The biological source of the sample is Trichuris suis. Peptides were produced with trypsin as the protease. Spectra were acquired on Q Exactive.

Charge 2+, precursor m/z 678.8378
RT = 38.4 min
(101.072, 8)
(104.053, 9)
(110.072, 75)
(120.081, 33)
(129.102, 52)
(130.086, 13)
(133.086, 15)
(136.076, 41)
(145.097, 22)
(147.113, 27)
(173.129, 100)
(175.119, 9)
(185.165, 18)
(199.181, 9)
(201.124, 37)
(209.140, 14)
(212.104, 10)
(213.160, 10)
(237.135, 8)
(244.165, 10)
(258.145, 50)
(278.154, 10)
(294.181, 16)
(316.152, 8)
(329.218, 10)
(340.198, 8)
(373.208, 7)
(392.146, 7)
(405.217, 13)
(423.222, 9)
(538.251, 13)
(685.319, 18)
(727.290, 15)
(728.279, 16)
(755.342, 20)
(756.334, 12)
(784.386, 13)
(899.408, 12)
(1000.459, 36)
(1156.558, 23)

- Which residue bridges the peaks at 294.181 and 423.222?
  The gap amounts to 129.041; the matching residue is glutamate (E) at residue mass 129.043.

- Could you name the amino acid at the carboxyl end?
  Lysine [K].

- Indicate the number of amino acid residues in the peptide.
  Residues: 12.

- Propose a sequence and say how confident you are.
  {"SLGVTDVFDEFK": "99%"}

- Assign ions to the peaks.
  F immonium = 120.081, y1-H2O = 129.102, y1-NH3 = 130.086, y1 = 147.113, a2 = 173.129, b2 = 201.124, b3 = 258.145, y2 = 294.181, internal VTD = 316.152, internal FDE = 392.146, y3-H2O = 405.217, y3 = 423.222, y4 = 538.251, y5 = 685.319, y6 = 784.386, y7 = 899.408, y8 = 1000.459, y10 = 1156.558

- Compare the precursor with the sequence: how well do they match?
  The calculated m/z equals 678.8377; accordingly, the error equals +0.1 ppm.

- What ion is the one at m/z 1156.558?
  At m/z 1156.558 the ion is y10, which denotes the last 10 residues (GVTDVFDEFK), charge 1+.